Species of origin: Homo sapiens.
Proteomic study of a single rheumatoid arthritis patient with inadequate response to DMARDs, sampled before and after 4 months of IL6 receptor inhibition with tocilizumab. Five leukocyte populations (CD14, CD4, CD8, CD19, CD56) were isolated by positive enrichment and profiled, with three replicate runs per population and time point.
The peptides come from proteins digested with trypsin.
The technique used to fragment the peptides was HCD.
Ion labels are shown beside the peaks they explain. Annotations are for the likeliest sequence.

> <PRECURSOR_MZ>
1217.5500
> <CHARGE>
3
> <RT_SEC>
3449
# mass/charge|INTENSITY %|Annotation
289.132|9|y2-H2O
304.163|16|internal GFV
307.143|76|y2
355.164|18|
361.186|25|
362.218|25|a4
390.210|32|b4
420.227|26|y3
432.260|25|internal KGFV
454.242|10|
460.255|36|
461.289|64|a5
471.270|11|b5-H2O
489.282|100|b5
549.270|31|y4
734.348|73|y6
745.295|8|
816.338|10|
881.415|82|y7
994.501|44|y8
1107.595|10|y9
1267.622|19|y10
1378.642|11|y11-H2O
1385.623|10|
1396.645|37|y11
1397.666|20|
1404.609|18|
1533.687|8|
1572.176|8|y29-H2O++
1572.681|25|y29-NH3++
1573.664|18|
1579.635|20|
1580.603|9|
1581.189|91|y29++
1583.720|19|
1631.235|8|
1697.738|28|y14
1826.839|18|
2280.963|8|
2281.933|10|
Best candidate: GKGFVPAGESSSEAGGENYKDADEC(cam)LLFGQEIC(cam)K isolated at M+1
Match confidence: 0.90
Other possibilities: nothing close
Chemical formula: C155H237N41O57S2; Share of listed intensity explained: 76%; Source protein: Latent-transforming growth factor beta-binding protein 1 (LTBP1, Q14766)